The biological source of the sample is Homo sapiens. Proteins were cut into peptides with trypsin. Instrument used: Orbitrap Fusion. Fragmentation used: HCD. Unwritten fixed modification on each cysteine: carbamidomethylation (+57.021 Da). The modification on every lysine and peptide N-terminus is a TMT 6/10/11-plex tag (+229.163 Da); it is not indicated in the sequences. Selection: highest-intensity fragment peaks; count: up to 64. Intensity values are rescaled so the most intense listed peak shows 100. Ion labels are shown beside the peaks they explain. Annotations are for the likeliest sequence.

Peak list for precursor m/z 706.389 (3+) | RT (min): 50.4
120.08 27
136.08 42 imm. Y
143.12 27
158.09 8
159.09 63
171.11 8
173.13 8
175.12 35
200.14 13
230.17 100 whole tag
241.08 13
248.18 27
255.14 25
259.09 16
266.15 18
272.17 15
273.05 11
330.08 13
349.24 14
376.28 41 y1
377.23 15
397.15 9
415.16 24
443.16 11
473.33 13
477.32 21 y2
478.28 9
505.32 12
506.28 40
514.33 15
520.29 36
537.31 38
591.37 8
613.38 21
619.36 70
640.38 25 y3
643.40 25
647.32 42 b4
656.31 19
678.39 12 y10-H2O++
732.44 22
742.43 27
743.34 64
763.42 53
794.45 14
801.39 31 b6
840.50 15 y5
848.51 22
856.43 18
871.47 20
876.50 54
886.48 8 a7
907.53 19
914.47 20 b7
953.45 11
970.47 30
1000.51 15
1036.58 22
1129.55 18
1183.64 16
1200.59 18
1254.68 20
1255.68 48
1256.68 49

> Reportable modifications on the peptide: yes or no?
No modifications to list.

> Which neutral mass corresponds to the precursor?
2116.145 Da, the result of (m/z minus 1.00728) times 3.

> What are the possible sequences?
DSSQPGLYTVSLYTK
Confidence: 0.99